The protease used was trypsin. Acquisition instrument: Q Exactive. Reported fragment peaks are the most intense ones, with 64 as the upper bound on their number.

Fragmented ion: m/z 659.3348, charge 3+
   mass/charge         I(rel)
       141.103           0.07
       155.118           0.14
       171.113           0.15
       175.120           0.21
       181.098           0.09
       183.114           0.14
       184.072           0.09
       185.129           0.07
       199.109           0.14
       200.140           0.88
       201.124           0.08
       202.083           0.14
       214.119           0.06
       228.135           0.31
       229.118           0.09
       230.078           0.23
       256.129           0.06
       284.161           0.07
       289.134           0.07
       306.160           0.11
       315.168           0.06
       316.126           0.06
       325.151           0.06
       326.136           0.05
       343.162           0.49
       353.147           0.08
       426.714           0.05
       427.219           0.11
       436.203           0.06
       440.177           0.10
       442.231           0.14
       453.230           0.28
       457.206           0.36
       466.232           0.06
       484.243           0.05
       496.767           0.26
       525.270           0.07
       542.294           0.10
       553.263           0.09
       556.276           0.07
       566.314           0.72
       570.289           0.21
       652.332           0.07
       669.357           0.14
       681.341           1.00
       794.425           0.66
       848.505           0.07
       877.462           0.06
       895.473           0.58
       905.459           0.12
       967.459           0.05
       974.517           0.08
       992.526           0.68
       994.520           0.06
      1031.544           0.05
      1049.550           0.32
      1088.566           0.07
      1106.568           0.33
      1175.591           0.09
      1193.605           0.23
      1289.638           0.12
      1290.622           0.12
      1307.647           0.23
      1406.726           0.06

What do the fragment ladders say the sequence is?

The neutral mass of the precursor (m/z 659.3348, 3+) is 1974.983 Da.

y series from the C-terminal end, starting value H2O + H+ (19.018):
y1 175.120: +156.102 = R
y2 306.160: +131.040 = M
y3 453.230: +147.070 = F
y4 566.314: +113.084 = L/I
y5 681.341: +115.027 = D
y6 794.425: +113.084 = L/I
y7 895.473: +101.048 = T
y8 992.526: +97.053 = P
y9 1049.550: +57.024 = G
y10 1106.568: +57.018 = G
y11 1193.605: +87.037 = S
y12 1307.647: +114.042 = N
y13 1406.726: +99.079 = V
The whole peptide (MH+) lies 569.26 above the last y ion, matching a stretch of undetermined residues

b series, N-terminal end first, starting from the mass of a proton (1.007):
b2 228.135: +227.128 = perhaps A + R, or L/I + N, or Q + V (order unknown)
b4 457.206: +229.071 = perhaps D + N (order unknown)
b5 570.289: +113.083 = L/I
b6 669.357: +99.068 = V

Reading, N- to C-terminus: [227.128][229.071]LVNSGGPTLDLFMR (unresolved stretches are given as masses). L is written for L/I.

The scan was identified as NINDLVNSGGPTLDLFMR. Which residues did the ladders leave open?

Gap 227.128 -> NI (227.127)
Gap 229.071 -> ND (229.070)
Whole peptide: calculated 1974.983 Da, measured 1974.983.

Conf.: confident, 98%
Explained peaks:
y1 175.120
y2 306.160
y3 453.230
y4 566.314
y5 681.341
y6 794.425
y7 895.473
y8 992.526
y8++ 496.767
y9 1049.550
y10 1106.568
y11 1193.605
y12 1307.647
y13 1406.726
b2 228.135
b4 457.206
b5 570.289
b6 669.357
y2-NH3 289.134
y3-NH3 436.203
y7-H2O 877.462
y8-H2O 974.517
y9-H2O 1031.544
y10-H2O 1088.566
y11-H2O 1175.591
y12-H2O 1289.638
y12-NH3 1290.622
b3-NH3 325.151
b4-NH3 440.177
b5-NH3 553.263
b6-NH3 652.332
b10-NH3 967.459
a2 200.140
a5 542.294
internal PT-CO 171.113
internal PT-H2O 181.098
internal NS-H2O 184.072
internal PT 199.109
internal DL-CO 201.124
internal NS 202.083
internal VN 214.119
internal DL 229.118
internal ND 230.078
internal GPT 256.129
internal NSGG 316.126
internal IND 343.162
internal PTLD 427.219
internal NDLV 442.231